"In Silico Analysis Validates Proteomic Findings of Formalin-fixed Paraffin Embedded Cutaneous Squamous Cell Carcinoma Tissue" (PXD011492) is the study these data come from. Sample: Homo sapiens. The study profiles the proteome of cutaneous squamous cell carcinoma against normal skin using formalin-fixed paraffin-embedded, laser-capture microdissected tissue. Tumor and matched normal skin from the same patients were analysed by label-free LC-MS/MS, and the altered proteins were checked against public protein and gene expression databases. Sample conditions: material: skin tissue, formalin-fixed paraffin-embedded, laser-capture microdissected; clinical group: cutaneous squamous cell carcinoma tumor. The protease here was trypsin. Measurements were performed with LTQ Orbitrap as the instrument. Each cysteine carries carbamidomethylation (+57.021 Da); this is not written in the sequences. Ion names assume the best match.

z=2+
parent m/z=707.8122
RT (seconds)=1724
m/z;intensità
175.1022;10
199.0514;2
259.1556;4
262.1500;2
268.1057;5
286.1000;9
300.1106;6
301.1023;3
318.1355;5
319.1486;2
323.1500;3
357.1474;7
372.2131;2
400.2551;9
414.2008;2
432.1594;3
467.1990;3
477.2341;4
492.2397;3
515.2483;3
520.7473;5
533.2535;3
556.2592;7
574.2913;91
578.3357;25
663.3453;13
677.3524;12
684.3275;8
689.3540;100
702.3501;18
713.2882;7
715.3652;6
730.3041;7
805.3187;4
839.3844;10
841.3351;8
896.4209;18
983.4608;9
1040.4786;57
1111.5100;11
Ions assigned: 262.15: y2 | 286.10: b3-H2O | 357.15: b8++ | 477.23: y4 | 492.24: y9++ | 520.75: y10++ | 556.26: y11++ | 574.29: y5 | 684.33: y6-H2O | 702.35: y6 | 713.29: b8 | 841.34: b9 | 896.42: y8 | 983.46: y9 | 1040.48: y10 | 1111.51: y11
Match: [Acetyl]-SSSAGSGHQPSQSR, high
Modified residues: acetylation on the N-terminus
Molecular formula: C54H87N21O24
Calculated monoisotopic mass: 1413.6233 Da
Error: -9.5 ppm
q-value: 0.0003
Residues the ladder does not order: S1-S3, G7-H8, S11-Q12, S13-R14